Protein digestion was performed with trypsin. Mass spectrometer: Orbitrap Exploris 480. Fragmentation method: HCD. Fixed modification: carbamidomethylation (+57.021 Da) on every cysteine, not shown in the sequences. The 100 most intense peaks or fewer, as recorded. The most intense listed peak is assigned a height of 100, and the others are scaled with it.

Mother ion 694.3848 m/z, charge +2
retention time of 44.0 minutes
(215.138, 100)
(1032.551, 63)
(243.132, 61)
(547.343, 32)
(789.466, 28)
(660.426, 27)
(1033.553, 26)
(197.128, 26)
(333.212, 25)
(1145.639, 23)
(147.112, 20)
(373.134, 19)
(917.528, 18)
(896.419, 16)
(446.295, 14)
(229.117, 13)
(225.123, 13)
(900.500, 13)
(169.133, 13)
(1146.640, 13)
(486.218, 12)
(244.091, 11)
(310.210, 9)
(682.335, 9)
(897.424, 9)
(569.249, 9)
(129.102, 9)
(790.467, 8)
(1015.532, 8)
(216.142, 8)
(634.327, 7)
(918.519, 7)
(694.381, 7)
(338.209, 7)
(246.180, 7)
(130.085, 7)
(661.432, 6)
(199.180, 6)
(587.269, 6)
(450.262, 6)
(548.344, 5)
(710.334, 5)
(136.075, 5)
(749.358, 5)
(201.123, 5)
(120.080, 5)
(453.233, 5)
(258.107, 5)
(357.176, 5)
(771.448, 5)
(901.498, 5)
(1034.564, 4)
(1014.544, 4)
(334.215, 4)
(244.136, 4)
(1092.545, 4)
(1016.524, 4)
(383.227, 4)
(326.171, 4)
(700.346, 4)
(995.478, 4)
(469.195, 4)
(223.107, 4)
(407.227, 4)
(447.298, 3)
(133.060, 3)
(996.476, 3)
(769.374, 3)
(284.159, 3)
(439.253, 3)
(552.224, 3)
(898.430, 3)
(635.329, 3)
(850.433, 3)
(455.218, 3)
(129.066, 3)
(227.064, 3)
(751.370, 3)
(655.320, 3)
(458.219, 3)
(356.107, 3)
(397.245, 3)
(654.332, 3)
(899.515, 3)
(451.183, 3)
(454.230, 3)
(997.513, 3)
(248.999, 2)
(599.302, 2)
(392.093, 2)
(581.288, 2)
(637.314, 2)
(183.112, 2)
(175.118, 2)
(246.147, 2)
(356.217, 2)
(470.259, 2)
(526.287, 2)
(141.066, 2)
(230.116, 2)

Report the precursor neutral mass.
1386.755 Da, calculated as (m/z − 1.00728) × 2.

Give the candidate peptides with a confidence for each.
ELIDQEITLSVK
Confidence: near certain, 99%
Other candidates: none

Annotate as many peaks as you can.
y1: 147.112
y2: 246.180
y3: 333.212
y4: 446.295
y5: 547.343
y6: 660.426
y7: 789.466
y8: 917.528
y9: 1032.551
y10: 1145.639
b2: 243.132
b3: 356.217
b5: 599.302
y1-H2O: 129.102
y1-NH3: 130.085
y8-H2O: 899.515
y8-NH3: 900.500
y8-H2O²⁺: 450.262
y9-H2O: 1014.544
y9-NH3: 1015.532
b2-H2O: 225.123
b3-H2O: 338.209
b4-H2O: 453.233
b5-H2O: 581.288
b6-H2O: 710.334
a2: 215.138
p²⁺: 694.381
internal LS-H2O: 183.112
internal LS: 201.123
internal ID: 229.117
internal DQ: 244.091
internal QE: 258.107
internal IDQ: 357.176
internal DQE: 373.134
internal LIDQ: 470.259
internal IDQE: 486.218
a2 isotope: 216.142
b2 isotope: 244.136
y3 isotope: 334.215
y4 isotope: 447.298
y5 isotope: 548.344
y6 isotope: 661.432
y7 isotope: 790.467
y8-NH3 isotope: 901.498
y9 isotope: 1033.553
y9 2nd isotope: 1034.564
y10 isotope: 1146.640

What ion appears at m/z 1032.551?
The annotation at m/z 1032.551 is y9, which stands for the last 9 residues (DQEITLSVK), charge 1+.

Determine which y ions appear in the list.
y1, y2, y3, y4, y5, y6, y7, y8, y9 and y10.

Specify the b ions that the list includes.
b2, b3 and b5.

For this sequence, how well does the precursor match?
The calculated m/z equals 694.3876; accordingly, the error equals -4.0 ppm.